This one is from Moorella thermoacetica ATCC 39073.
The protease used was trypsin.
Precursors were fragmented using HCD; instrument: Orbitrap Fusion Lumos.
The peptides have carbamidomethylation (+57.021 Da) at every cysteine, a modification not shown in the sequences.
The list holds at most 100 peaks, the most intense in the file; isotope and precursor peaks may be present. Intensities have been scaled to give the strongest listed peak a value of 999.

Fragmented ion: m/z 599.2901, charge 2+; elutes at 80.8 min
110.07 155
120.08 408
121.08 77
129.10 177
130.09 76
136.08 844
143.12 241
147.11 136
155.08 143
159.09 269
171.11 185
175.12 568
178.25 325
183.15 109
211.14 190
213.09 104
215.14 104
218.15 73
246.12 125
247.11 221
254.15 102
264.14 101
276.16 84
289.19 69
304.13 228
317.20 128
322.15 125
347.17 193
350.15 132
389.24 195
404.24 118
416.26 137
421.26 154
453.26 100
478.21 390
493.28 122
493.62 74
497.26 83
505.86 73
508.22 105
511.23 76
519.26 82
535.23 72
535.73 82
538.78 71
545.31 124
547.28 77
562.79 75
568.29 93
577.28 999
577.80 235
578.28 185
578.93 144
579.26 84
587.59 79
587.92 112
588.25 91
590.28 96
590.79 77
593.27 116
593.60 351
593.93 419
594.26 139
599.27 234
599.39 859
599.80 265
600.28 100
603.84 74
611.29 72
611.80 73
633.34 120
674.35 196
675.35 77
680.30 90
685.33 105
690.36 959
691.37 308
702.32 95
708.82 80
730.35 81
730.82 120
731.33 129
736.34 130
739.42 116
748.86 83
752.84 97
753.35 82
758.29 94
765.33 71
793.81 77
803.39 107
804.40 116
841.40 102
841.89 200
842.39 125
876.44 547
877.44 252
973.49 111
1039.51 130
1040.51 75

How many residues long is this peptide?
The peptide has 10 residues.

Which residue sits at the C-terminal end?
Arginine, symbol R.

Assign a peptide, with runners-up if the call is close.
  GTYWLVMGDR: 0.99

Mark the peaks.
imm. Y 136.08; imm. W 159.09; y1 175.12; b3-18 304.13; y3 347.17; y4 478.21; b4 508.22; y5 577.28; y5+i 578.28; prec-18^2 590.28; prec-18^2+i 590.79; y6 690.36; y6+i 691.37; y7 876.44; y7+i 877.44; y8 1039.51; y8+i 1040.51